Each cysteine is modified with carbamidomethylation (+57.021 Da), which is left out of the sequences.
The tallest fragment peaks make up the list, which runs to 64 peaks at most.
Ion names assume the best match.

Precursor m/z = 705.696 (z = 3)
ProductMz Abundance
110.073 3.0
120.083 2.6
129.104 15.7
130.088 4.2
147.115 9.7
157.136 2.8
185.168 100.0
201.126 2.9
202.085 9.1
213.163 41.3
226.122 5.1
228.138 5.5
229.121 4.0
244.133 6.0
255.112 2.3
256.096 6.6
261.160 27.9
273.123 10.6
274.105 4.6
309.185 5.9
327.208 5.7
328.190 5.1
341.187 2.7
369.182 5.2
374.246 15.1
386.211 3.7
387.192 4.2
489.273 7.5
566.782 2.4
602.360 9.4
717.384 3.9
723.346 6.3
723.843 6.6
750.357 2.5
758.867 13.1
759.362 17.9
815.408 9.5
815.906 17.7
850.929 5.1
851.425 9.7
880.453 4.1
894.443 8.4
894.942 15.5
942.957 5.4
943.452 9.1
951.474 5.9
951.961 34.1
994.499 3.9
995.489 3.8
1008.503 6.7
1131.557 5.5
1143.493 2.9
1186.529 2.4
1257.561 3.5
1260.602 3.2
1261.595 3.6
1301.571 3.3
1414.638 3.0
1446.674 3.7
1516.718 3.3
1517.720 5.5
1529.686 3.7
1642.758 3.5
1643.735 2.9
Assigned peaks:
147.115 y1 +K
261.160 y2 +N
374.246 y3 +I
489.273 y4 +D
602.360 y5 +L
717.384 y6 +D
880.453 y7 +Y
994.499 y8 +N
1131.557 y9 +H
1260.602 y10 +E
723.346 y12^2+ +NA
1516.718 y13 +A
758.867 y13^2+
815.408 y14^2+ +I
850.929 y15^2+ +A
894.443 y16^2+ +S
951.961 y17^2+ +N(+0.98)
1008.503 y18^2+ +L
213.163 b2 +VL
328.190 b3 +N(+0.98)
129.104 y1-H2O
130.088 y1-NH3
244.133 y2-NH3
750.357 y13-NH3^2+
942.957 y17-H2O^2+
943.452 y17-NH3^2+
185.168 a2
201.126 int LN(+0.98)-CO
228.138 int IN
229.121 int LN(+0.98)
256.096 int N(+0.98)SA-H2O
274.105 int N(+0.98)SA
387.192 int LN(+0.98)SA
110.073 immonium H
723.843 y12^2+ 13C
759.362 y13^2+ 13C
815.906 y14^2+ 13C
851.425 y15^2+ 13C
894.942 y16^2+ 13C
1261.595 y10 13C
1517.720 y13 13C
Possible peptides:
#1 VLN(+0.98)SAIANAEHNYDLDINK - 0.65
#2 VLNSAIAN(+0.98)AEHNYDLDINK - 0.30
Positional isomers that this scan does not fully resolve.
Protein: Large ribosomal subunit protein uL22 (rplV, A0A1D2LCI4)
Position in protein: 54-72

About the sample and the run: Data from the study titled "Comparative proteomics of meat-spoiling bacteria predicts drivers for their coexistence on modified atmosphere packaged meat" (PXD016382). Digestion: trypsin. How were the spectra acquired? On Q Exactive HF-X, using HCD.